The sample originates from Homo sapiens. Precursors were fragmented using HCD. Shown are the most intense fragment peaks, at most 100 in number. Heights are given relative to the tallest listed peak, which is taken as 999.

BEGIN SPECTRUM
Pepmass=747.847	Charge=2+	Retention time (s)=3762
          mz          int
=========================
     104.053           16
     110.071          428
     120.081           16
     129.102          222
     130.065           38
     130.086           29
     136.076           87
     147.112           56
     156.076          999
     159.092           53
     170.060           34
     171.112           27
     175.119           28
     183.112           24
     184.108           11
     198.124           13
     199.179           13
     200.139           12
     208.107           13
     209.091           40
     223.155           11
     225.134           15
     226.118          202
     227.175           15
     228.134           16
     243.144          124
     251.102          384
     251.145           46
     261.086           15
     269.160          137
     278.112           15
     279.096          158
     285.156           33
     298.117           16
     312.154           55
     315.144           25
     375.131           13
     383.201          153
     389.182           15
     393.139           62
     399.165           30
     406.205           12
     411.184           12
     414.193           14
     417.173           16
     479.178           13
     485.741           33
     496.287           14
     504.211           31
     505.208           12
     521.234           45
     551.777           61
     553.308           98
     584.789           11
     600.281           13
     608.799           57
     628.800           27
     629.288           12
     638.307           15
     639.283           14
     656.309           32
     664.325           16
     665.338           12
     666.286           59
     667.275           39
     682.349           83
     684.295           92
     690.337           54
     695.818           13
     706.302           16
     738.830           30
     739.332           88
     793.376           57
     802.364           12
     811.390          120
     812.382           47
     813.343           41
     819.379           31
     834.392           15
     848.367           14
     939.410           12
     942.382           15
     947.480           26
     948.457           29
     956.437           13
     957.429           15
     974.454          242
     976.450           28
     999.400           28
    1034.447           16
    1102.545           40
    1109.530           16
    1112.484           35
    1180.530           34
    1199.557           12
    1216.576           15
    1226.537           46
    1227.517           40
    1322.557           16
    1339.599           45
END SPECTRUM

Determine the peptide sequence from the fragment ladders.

The precursor is at m/z 747.847, its charge is 2+, and its neutral mass is 1493.679 Da.

From a start of water plus a proton (19.018), the y ions read from the C-terminal end:
y1 156.076: +137.058 = H
y2 269.160: +113.084 = L/I
y3 383.201: +114.041 = N
y4 496.287: +113.086 = L/I
y5 553.308: +57.021 = G
y6 682.349: +129.041 = E
y7 811.390: +129.041 = E
y8 974.454: +163.064 = Y
y9 1102.545: +128.091 = K
Difference between MH+ and the last y ion: 392.14 = an open gap

With a proton (1.007) as the starting point, the b ladder from the N-terminus reads:
b2 279.096: +278.089 = a gap consistent with D + Y, or M + M(+15.99)
b3 393.139: +114.043 = N
b4 521.234: +128.095 = K
b5 684.295: +163.061 = Y
b6 813.343: +129.048 = E
b7 942.382: +129.039 = E
b8 999.400: +57.018 = G
b9 1112.484: +113.084 = L/I
b10 1226.537: +114.053 = N
Taking water and the last b ion from MH+ leaves 250.14 = a gap consistent with H + L/I

What the steps support is [278.089 Da]NKYEEGLNLH; they leave the rest open. L stands for leucine or isoleucine, which have the same mass.

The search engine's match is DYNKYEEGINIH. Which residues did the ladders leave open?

278.089: DY, 278.090 by calculation
Total: 1493.679 Da calculated, 1493.679 Da from the precursor.

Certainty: very strong
Ion assignments:
| m/z | ion |
|---|---|
| 110.071 | imm(H) |
| 136.076 | imm(Y) |
| 156.076 | y1 |
| 171.112 | GI internal |
| 200.139 | IN-CO internal |
| 228.134 | IN internal |
| 243.144 | NK internal |
| 251.102 | a2 |
| 261.086 | b2-H2O |
| 269.160 | y2 |
| 278.112 | YN internal |
| 279.096 | b2 |
| 285.156 | GIN internal |
| 375.131 | b3-H2O |
| 383.201 | y3 |
| 393.139 | b3 |
| 406.205 | YNK internal |
| 414.193 | EGIN internal |
| 479.178 | YEEG internal |
| 496.287 | y4 |
| 504.211 | b4-NH3 |
| 521.234 | b4 |
| 551.777 | y9(2+) |
| 553.308 | y5 |
| 600.281 | y10-NH3(2+) |
| 608.799 | y10(2+) |
| 666.286 | b5-H2O |
| 667.275 | b5-NH3 |
| 682.349 | y6 |
| 684.295 | b5 |
| 690.337 | y11(2+) |
| 738.830 | precursor-H2O(2+) |
| 739.332 | precursor-NH3(2+) |
| 793.376 | y7-H2O |
| 811.390 | y7 |
| 813.343 | b6 |
| 942.382 | b7 |
| 956.437 | y8-H2O |
| 957.429 | y8-NH3 |
| 974.454 | y8 |
| 999.400 | b8 |
| 1102.545 | y9 |
| 1112.484 | b9 |
| 1199.557 | y10-NH3 |
| 1226.537 | b10 |
| 1339.599 | b11 |